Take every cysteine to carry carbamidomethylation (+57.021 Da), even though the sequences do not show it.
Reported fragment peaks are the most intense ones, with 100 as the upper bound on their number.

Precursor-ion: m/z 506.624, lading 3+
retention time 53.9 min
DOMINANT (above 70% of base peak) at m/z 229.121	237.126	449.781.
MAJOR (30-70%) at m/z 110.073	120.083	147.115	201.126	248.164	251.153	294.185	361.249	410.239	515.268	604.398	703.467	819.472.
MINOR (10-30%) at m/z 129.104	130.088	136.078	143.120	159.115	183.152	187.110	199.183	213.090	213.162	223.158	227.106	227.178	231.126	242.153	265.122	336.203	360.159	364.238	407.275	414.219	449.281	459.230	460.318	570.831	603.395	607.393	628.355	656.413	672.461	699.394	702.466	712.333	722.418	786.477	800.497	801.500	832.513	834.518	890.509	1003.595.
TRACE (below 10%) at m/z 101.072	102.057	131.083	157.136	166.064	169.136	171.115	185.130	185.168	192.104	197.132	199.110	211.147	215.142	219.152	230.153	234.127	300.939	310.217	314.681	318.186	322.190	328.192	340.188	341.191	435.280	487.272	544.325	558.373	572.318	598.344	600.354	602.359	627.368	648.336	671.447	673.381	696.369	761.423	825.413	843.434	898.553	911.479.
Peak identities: 237.126: a2, 120.083: immonium F, 147.115: y1, 819.472: y7, 361.249: y3, 410.239: y7++, 110.073: immonium H, 248.164: y2, 515.268: b4, 129.104: y1-H2O, 136.078: immonium Y, 699.394: b6, 607.393: y5, 722.418: y6, 364.238: int(LHL), 460.318: y4, 628.355: b5, 130.088: y1-NH3, 890.509: y8, 1003.595: y9, 570.831: y10++, 360.159: int(PDF), 459.230: int(PDFV), 265.122: b2, 414.219: int(YLH), 435.280: int(LHLA), 487.272: a4, 911.479: b8, 341.191: b6-H2O++, 572.318: int(PDFVL), 627.368: y11++, 230.153: y2-H2O, 322.190: int(HLA), 314.681: b5++
Assignment: TYLHLAPDFVLTK (very high, 99%)
PTMs: none | Molecular formula: C73H112N16O19 | Calculated mass: 1516.8290 Da | Bonds covered: 11 of 12 | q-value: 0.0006 | Protein: Alanine dehydrogenase (ald, A0AAW9JKQ8) | Protein positions: 92-104 | Species: Carnobacterium maltaromaticum | Measured neutral mass: 1516.850 Da

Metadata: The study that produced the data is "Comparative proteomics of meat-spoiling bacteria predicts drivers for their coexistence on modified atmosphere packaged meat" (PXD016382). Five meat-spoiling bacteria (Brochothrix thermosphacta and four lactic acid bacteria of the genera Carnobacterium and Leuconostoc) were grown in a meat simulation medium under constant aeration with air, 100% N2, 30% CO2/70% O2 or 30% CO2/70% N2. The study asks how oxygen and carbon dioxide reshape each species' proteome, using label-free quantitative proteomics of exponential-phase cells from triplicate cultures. Experimental condition: material: bacterial cells; medium: meat simulation medium; time: exponential growth phase. Proteolytic enzyme: trypsin. Acquisition: HCD on Q Exactive HF-X.